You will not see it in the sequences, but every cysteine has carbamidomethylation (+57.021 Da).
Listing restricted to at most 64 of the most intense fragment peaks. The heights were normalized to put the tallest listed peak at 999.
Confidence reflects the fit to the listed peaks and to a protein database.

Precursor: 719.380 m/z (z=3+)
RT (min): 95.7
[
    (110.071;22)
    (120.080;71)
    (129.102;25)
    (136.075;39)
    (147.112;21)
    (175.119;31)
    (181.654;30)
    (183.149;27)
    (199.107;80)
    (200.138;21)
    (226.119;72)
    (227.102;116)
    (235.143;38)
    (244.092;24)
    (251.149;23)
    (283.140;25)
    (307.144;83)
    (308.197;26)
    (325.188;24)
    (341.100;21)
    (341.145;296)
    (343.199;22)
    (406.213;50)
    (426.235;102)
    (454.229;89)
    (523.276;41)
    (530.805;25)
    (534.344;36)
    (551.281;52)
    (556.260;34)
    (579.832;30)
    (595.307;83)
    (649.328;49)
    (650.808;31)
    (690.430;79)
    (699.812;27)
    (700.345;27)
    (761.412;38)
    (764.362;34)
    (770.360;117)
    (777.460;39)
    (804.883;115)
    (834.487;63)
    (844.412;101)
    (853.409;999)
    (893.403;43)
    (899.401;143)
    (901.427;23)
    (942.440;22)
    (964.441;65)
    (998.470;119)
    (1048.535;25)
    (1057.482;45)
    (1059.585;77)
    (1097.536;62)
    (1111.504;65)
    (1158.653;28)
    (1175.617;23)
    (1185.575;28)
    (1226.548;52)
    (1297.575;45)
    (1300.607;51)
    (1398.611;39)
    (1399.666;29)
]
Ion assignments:
110.071 → immonium H
136.075 → immonium Y
175.119 → y1
251.149 → b2
283.140 → int. GPQ
325.188 → int. PQV
534.344 → b5
579.832 → b12²⁺
690.430 → b7
770.360 → y6
777.460 → b8
834.487 → b9
899.401 → y7
998.470 → y8
1059.585 → b11
1097.536 → y9
1158.653 → b12
Peptide call: HILGLGVSGPQVVEGW(kyn)YGQR
Confidence: high
Calculated mass: 2155.1174 Da; Intensity explained: 22%; Bond coverage: 10 of 19; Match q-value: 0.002; Measured neutral mass: 2155.118 Da; Residues the ladder does not order: H1-I2, L3-L5, G6-V7, P10-Q11, G15-Q19

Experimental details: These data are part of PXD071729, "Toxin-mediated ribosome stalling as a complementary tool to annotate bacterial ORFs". This one is from Mycobacterium tuberculosis H37Rv. Protease used: trypsin. Acquisition instrument: Orbitrap Eclipse.